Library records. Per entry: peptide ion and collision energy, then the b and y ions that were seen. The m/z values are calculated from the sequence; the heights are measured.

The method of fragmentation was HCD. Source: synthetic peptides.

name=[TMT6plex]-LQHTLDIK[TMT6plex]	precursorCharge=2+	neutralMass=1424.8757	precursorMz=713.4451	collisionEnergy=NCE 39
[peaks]
343.254,999 = b1
376.276,819 = y1
471.313,989 = b2
489.360,869 = y2
604.387,200 = y3
608.372,300 = b3
709.419,150 = b4
717.471,180 = y4
818.518,180 = y5
937.530,290 = b6
955.577,100 = y6

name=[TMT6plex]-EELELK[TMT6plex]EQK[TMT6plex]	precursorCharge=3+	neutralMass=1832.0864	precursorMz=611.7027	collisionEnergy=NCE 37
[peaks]
359.213,689 = b1
376.276,719 = y1
488.255,969 = b2
495.821,320 = y4++
504.334,639 = y2
552.363,709 = y5++
600.866,440 = b6++
616.884,330 = y6++
633.377,819 = y3
665.387,480 = b7++
673.426,500 = y7++
729.416,330 = b8++
730.382,999 = b4
737.948,440 = y8++
843.466,460 = b5
990.635,150 = y4
1103.719,100 = y5
1232.761,60 = y6

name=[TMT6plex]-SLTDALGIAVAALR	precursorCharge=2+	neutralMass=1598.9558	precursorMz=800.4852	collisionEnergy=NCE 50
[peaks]
175.119,709 = y1
288.203,110 = y2
317.202,669 = b1
359.240,70 = y3
430.277,280 = y4
529.346,50 = y5
531.334,100 = b3
600.383,50 = y6
646.361,999 = b4
713.467,20 = y7
717.398,579 = b5
770.488,50 = y8
830.482,160 = b6
883.572,40 = y9
887.504,609 = b7
954.609,160 = y10
1000.588,50 = b8
1069.636,20 = y11
1071.625,30 = b9

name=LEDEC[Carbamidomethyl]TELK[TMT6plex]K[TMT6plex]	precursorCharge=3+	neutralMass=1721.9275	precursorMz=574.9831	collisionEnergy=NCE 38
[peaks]
243.134,320 = b2
358.161,140 = b3
367.270,280 = y2++
376.276,320 = y1
423.812,370 = y3++
488.334,370 = y4++
538.858,659 = y5++
618.873,719 = y6++
683.394,400 = y7++
740.908,999 = y8++
805.429,290 = y9++

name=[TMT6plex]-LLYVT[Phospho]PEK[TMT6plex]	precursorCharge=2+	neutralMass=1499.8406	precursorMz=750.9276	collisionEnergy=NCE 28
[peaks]
343.254,190 = b1
376.276,190 = y1
456.338,220 = b2
505.318,10 = y2
523.262,20 = y6++
602.371,999 = y3
619.402,170 = b3
718.470,160 = b4
783.385,20 = y4
882.453,30 = y5
1045.517,40 = y6
1125.579,20 = b7
1158.601,40 = y7

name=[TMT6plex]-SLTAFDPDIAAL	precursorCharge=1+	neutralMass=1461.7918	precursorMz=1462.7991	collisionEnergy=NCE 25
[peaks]
317.202,20 = b1
430.286,40 = b2
531.334,50 = b3
599.340,30 = y6
602.371,90 = b4
749.440,140 = b5
864.466,999 = b6
1076.546,170 = b8
1189.630,140 = b9
1260.667,130 = b10
1331.704,110 = b11

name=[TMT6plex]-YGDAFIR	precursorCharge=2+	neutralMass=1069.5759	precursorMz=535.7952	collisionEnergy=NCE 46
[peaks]
175.119,769 = y1
288.203,60 = y2
393.234,110 = b1
435.271,40 = y3
450.255,60 = b2
506.309,380 = y4
565.282,999 = b3
621.336,20 = y5
636.319,380 = b4
678.357,40 = y6
783.387,80 = b5

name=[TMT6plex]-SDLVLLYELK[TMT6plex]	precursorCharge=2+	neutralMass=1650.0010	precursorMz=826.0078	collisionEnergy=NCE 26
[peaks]
376.276,809 = y1
432.229,879 = b2
489.360,579 = y2
545.313,240 = b3
618.402,420 = y3
644.382,809 = b4
757.466,679 = b5
781.466,999 = y4
870.550,849 = b6
894.550,529 = y5
1007.634,669 = y6
1033.613,370 = b7
1106.702,320 = y7
1162.656,300 = b8
1219.786,619 = y8
1275.740,330 = b9

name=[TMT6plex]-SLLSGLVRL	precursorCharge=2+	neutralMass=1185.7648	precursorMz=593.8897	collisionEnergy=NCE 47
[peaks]
132.102,20 = y1
288.203,110 = y2
317.202,559 = b1
387.271,60 = y3
430.286,629 = b2
500.355,20 = y4
528.342,60 = b8++
543.370,390 = b3
557.377,60 = y5
630.402,320 = b4
644.409,200 = y6
687.424,999 = b5
757.493,160 = y7
800.508,310 = b6
870.577,60 = y8

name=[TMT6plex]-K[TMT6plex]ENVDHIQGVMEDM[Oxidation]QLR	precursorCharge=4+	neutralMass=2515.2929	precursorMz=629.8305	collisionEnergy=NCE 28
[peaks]
175.119,95 = y1
394.561,285 = b6+++
432.255,95 = b7+++
469.707,48 = y7++
474.942,523 = b8+++
493.949,619 = b9+++
522.808,380 = b5++
526.972,333 = b10+++
563.297,48 = y4
591.338,999 = b6++
647.880,333 = b7++
652.008,48 = b13+++
678.324,95 = y5
740.420,95 = b9++
789.954,48 = b10++
807.367,95 = y6
938.407,190 = y7
1094.497,143 = y9

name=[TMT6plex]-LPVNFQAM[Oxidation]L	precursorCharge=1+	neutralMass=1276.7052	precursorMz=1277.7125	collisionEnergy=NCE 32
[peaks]
279.137,40 = y2
343.254,999 = b1
350.174,40 = y3
440.307,140 = b2
478.233,20 = y4
539.375,350 = b3
625.301,20 = y5
653.418,470 = b4
739.344,20 = y6
800.487,360 = b5
928.545,490 = b6
935.466,120 = y8
999.582,350 = b7
1146.618,40 = b8